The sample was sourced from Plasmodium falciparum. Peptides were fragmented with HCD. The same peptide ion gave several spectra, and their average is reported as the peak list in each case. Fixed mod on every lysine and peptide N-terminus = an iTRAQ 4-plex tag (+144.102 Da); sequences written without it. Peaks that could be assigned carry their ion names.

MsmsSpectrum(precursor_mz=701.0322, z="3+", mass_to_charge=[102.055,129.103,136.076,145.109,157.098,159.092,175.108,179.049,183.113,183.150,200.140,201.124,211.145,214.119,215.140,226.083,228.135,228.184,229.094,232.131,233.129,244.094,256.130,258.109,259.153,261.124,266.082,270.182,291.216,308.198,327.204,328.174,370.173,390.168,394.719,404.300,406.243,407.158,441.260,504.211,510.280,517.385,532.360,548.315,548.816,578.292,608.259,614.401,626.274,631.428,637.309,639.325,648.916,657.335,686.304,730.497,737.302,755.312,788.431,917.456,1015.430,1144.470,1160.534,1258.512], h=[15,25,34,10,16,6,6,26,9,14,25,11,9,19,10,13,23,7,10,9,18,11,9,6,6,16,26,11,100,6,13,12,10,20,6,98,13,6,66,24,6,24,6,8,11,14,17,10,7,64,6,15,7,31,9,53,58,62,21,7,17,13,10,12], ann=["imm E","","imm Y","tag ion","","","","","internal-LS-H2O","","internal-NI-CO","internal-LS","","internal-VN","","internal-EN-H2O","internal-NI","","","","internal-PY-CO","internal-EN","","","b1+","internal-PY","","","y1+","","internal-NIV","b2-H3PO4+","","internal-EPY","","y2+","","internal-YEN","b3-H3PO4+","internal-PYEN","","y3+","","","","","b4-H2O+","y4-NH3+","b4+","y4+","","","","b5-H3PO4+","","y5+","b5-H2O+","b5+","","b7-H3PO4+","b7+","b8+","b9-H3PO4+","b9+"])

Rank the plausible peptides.
NS[Phospho]LSEPYENIVNILK
Confidence: confident
Runners-up: nothing close

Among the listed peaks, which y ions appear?
y1, y2, y3, y4 and y5.

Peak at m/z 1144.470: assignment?
The ion observed at m/z 1144.470 is b8+. It represents the first 8 residues (NSLSEPYE), charge 1+.

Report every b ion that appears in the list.
b1, b4, b5, b7, b8 and b9.